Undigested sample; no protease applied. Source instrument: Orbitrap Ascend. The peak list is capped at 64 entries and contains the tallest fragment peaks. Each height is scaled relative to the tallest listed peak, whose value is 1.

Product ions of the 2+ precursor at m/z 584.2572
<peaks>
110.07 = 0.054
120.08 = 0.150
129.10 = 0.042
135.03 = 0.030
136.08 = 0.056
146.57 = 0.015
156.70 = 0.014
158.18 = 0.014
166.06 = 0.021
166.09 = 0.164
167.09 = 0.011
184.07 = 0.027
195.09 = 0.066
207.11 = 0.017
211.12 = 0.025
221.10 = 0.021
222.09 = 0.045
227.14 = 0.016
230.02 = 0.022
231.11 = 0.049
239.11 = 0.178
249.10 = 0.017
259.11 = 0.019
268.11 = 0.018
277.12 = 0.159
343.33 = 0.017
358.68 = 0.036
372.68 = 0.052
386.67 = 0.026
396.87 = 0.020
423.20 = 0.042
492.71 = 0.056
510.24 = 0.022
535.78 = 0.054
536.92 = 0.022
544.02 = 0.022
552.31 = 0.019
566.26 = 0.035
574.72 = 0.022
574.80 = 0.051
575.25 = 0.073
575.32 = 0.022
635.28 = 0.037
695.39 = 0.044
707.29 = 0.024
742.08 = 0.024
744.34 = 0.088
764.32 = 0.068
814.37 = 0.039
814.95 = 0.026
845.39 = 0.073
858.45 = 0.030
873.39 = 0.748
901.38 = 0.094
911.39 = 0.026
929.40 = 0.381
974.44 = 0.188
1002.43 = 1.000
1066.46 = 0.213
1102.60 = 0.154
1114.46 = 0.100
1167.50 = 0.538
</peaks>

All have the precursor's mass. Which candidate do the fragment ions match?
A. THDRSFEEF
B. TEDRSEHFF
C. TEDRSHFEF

Answer: A
Matched b and y ions by option: 10 for A, 3 for B and 4 for C.

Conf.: secure, 99%
Interpreted peaks: immonium H at 110.07, immonium F at 120.08, y1 at 166.09, a2 at 211.12, b2-18 at 221.10, b2 at 239.11, y2-18 at 277.12, b6(2+) at 372.68, b8-18(2+) at 492.71, b4 at 510.24, p-18(2+) at 575.25, b6 at 744.34, y6 at 814.37, a7 at 845.39, b7 at 873.39, y7-18 at 911.39, y7 at 929.40, a8 at 974.44, b8 at 1002.43, y8 at 1066.46, p at 1167.50